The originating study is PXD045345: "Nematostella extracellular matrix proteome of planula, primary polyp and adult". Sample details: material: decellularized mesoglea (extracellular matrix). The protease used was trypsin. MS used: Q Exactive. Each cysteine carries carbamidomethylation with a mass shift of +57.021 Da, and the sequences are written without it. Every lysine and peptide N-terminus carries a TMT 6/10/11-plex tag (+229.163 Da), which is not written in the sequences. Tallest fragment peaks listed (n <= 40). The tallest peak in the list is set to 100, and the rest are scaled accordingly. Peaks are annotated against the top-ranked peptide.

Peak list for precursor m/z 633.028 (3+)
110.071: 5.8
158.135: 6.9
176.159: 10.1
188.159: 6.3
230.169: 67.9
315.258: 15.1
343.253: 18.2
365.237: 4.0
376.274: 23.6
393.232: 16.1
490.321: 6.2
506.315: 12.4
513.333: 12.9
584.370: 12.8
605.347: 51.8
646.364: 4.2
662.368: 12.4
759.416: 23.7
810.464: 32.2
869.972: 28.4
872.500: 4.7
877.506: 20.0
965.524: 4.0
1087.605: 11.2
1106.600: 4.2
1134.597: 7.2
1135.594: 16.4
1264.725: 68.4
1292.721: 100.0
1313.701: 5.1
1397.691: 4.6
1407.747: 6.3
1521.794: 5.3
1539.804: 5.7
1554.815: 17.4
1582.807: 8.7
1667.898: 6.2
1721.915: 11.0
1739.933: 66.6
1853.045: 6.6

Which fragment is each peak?
376.274,y1+
513.333,y2+
584.370,y3+
810.464,y5+
1292.721,y10+
1407.747,y11+
1554.815,y12+
343.253,b1+
490.321,b2+
605.347,b3+
662.368,b4+
759.416,b5+
1087.605,b8+
1313.701,b10+
1521.794,b12+
315.258,a1+
110.071,H immonium
230.169,tag ion

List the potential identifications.
IFDGPTARPEAHK
Estimated confidence: 0.99

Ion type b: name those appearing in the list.
b1, b2, b3, b4, b5, b8, b10 and b12.

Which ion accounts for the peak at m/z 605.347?
Assignment for m/z 605.347: b3+, i.e. the first 3 residues (IFD), charge 1+.

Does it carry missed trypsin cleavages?
None were missed.